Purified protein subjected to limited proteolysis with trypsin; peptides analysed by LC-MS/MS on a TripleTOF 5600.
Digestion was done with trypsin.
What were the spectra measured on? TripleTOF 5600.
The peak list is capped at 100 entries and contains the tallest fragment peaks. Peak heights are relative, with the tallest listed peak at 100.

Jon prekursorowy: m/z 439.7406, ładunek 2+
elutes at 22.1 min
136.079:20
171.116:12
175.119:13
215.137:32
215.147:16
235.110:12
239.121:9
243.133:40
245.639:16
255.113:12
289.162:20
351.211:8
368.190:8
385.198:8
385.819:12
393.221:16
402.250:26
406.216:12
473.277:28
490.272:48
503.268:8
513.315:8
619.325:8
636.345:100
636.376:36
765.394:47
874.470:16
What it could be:
1) IEYAINR 99%
Modifications: none
Precursor mass error: +1.0 ppm
Share of listed intensity explained: 55%
Bond coverage: 6 of 6
From protein: Disulfide-bond oxidoreductase YghU (yghU, Q46845)
Residues whose order the peaks leave open: none
Ion assignments: y1 = 175.119, a2 = 215.137, int(YA) = 235.110, b2 = 243.133, y2 = 289.162, y3 = 402.250, y4 = 473.277, y5-NH3 = 619.325, y5 = 636.345, y6 = 765.394